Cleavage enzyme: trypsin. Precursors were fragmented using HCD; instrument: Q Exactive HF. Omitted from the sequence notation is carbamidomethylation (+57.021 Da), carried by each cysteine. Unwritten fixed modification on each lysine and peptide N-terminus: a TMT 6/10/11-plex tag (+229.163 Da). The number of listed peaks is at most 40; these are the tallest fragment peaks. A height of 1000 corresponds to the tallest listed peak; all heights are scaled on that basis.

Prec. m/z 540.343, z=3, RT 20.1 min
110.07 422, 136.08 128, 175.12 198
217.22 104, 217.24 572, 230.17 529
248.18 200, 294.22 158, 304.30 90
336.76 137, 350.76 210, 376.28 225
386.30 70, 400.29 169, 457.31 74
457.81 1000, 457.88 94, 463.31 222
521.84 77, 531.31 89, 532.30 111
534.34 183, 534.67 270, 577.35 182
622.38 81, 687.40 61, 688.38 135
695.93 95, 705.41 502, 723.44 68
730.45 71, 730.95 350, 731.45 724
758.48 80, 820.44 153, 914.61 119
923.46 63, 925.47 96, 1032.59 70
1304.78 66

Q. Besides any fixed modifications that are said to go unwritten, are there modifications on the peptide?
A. No, nothing to report.

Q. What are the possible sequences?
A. KIVDQNSK
ID confidence: very strong

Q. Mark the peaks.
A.
230.17: whole tag
294.22: b1(2+)
350.76: b2(2+)
376.28: y1
400.29: b3(2+)
457.81: b4(2+)
463.31: y2
521.84: b5(2+)
534.34: prec-H2O(3+)
534.67: prec-NH3(3+)
577.35: y3
622.38: b7(2+)
687.40: y4-H2O
688.38: y4-NH3
705.41: y4
820.44: y5
914.61: b4
1032.59: y7